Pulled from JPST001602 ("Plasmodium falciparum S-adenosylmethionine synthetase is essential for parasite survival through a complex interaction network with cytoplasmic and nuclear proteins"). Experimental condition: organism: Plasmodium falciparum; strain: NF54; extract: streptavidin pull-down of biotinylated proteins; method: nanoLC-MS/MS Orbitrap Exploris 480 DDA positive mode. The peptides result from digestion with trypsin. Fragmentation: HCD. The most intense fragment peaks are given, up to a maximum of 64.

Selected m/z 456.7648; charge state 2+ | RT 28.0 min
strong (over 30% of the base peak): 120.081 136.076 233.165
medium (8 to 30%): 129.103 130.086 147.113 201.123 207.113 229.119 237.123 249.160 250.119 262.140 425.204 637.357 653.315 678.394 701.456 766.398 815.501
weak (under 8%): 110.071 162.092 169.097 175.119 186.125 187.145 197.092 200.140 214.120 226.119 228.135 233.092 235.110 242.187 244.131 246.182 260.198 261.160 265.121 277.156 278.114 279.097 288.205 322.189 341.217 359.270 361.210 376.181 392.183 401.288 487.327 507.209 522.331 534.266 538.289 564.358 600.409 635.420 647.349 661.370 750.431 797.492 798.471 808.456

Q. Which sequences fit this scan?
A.
  NYIYVLK (firm)

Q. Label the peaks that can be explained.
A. y1-H2O+ 129.10, y1-NH3+ 130.09, imm(Y) 136.08, y1+ 147.11, y2-H2O+ 242.19, a2+ 250.12, y2+ 260.20, b2+ 278.11, y3+ 359.27, y4+ 522.33, y5+ 635.42, y6+ 798.47

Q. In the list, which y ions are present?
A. y1, y2, y3, y4, y5 and y6.